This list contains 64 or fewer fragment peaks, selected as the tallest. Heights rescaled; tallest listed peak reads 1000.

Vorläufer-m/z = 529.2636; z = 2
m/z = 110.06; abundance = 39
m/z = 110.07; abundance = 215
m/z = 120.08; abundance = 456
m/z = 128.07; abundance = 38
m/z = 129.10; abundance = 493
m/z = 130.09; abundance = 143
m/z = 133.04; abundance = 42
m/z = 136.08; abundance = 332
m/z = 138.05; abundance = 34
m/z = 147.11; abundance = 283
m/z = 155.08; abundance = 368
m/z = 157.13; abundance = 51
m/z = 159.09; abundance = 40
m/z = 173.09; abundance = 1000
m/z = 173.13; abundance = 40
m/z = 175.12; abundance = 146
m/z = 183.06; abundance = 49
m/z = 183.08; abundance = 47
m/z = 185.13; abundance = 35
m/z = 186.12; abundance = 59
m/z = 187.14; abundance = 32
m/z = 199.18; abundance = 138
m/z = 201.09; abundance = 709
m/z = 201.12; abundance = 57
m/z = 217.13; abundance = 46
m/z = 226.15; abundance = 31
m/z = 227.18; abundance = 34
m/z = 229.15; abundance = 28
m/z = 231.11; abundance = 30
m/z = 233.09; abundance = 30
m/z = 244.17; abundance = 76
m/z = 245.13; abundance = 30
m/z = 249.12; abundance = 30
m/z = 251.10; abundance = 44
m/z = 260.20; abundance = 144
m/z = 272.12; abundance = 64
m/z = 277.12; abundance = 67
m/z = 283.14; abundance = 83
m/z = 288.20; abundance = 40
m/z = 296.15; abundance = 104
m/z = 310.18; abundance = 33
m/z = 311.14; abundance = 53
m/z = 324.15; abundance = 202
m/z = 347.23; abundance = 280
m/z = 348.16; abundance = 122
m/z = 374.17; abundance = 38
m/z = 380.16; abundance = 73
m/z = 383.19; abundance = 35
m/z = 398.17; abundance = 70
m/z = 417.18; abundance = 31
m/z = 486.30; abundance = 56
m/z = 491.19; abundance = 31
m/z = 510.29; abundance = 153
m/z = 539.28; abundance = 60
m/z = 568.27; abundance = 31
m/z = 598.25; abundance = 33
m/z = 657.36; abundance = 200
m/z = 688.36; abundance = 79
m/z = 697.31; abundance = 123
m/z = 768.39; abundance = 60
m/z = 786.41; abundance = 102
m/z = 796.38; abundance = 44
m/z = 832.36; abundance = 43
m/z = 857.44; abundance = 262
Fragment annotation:
147.11	y1
260.20	y2
347.23	y3
510.29	y4
657.36	y5
786.41	y6
857.44	y7
201.09	b2
272.12	b3
129.10	y1-H2O
130.09	y1-NH3
768.39	y6-H2O
183.08	b2-H2O
173.09	a2
201.12	int. SL
233.09	int. YS-H2O
249.12	int. EF-CO
251.10	int. YS
277.12	int. EF
283.14	int. FY-CO
311.14	int. FY
348.16	int. AEF
380.16	int. FYS-H2O
398.17	int. FYS
120.08	imm. F
136.08	imm. Y
ID: AEAEFYSLK
Confidence: almost certain
Modifications: none; Precursor error: -0.1 ppm; Explained intensity: 67%; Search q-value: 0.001; From protein: Erlin-2 (LOC118271653, A0A2H1WGN6); Location: 258-266; Organism: Spodoptera frugiperda

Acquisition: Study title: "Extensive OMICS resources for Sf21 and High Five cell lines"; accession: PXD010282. Species listed for the study: Spodoptera frugiperda and Trichoplusia ni. The sample: strain: Sf21; material: cells; extract: tryptic peptides, high pH reversed-phase prefractionated; method: MaxQuant Andromeda peak list, HCD FTMS. The digest was prepared with trypsin. Where isotope peaks gave a fragment's charge, it was converted to its singly charged m/z.